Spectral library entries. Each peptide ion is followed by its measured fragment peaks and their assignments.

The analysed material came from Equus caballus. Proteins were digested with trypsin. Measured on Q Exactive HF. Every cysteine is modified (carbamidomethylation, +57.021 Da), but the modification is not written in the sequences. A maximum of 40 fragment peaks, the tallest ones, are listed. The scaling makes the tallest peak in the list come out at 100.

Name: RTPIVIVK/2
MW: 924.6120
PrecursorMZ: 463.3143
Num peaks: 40
130.087 42 y1-NH3
136.076 17
143.118 3
147.113 52 y1
157.097 10
157.109 3
158.093 3
169.134 11
175.119 13
185.165 7 internal-IV-CO
187.145 28
197.129 7
197.247 5
197.257 6
213.160 3 internal-IV
215.139 8
226.119 6
228.172 6 y2-H2O
237.124 7
246.182 26 y2
286.140 3
301.188 4
303.751 3
359.264 3 y3
383.204 3
400.231 25
440.298 7 a4
468.294 38 b4
525.287 9
539.368 27 a5
550.336 6 b5-NH3
566.379 3
567.363 100 b5
642.358 7
652.452 50 a6
680.447 63 b6
751.521 25 a7
771.397 7
779.517 12 b7
789.460 3
Probability: 99%

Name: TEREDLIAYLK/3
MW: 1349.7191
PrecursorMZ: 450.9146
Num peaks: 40
130.086 28 y1-NH3
136.076 50 imm Y
143.118 5
147.113 44 y1
157.134 5 internal-IA-CO
175.119 24
185.129 4 internal-IA
185.165 7
196.365 28
197.128 4
200.140 5
201.123 5
204.135 24
207.113 41 internal-AY-CO
211.108 5
215.140 4
235.107 24 internal-AY
242.186 7 y2-H2O
249.160 13
251.151 6
260.197 36 y2
268.129 5
303.752 17
348.191 7 internal-IAY
397.208 4
414.235 71
423.260 13 y3
456.246 4
458.234 22
470.233 27
488.245 70
494.296 30 y4
506.256 15
537.300 6
607.383 4 y5
613.254 7 b5-H2O
631.268 100 b5
665.394 8
744.352 23 b6
787.465 4
Probability: 99%

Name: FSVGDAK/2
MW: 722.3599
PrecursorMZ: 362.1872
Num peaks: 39
130.087 46 y1-NH3
136.076 37
147.113 65 y1
147.905 6
151.051 7
158.092 7
159.113 29 internal-SV-CO
162.091 41
173.129 65
175.119 34
187.108 10 internal-SV
197.768 13
197.782 24
197.791 13
197.800 14
198.167 7
200.139 12 y2-H2O
201.123 9 y2-NH3
206.051 6
207.113 82 a2
211.890 7
218.150 100 y2
230.078 8
235.106 7 b2
266.162 10
268.954 7
272.070 9
272.124 29 internal-VGD
279.172 6
284.172 12
303.762 21
333.176 15 y3
371.888 6
390.200 53 y4
432.217 8
485.888 7
489.267 42 y5
558.298 9
576.297 55 y6
Probability: 99%

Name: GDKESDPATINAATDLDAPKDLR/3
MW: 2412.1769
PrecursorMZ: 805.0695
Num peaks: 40
136.076 18
141.103 5 internal-PA-CO
147.113 5
169.098 13 internal-PA
171.077 10
175.120 19 y1
185.093 9
186.088 11 internal-NA
196.170 13
196.181 14
226.119 9
249.160 18
252.135 13 internal-PAT-H2O
270.145 15 internal-PAT
283.141 9 b3-H2O
288.204 100 y2
297.193 12 internal-APK
303.756 14
355.235 5
412.184 15 b4-H2O
430.195 14 b4
568.309 8 internal-PATINA
628.379 27 y5
632.251 19 b6
641.331 29
699.417 43 y6
741.427 9
800.345 5 b8
814.443 21 y7
853.410 17
883.383 9 b9-H2O
901.391 10 b9
927.527 15 y8
1042.553 14 y9
1143.603 28 y10
1214.635 11 y11
1285.672 13 y12
1399.715 14 y13
1428.632 5
1494.778 5 y14-H2O
Probability: 99%

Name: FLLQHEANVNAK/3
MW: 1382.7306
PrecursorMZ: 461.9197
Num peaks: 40
130.087 58 y1-NH3
131.118 27
136.076 99
143.082 16
147.113 72 y1
157.134 16
159.092 15
159.114 25
169.098 27
173.093 15
173.129 58
175.120 50
185.129 11
186.124 13
187.145 56
199.181 29
201.088 14
201.124 46 y2-NH3
214.120 49
215.139 31
218.150 28 y2
233.165 100 a2
234.146 12
244.166 15
249.099 25
261.159 28 b2
267.109 11
303.758 58
315.167 14 y3-NH3
332.194 12 y3
359.030 24
379.211 15 internal-LQH
426.246 16
452.190 12 internal-HEAN
483.268 49
596.351 37
616.342 37 y6
696.344 35
745.384 39 y7
882.442 33 y8
Probability: 99%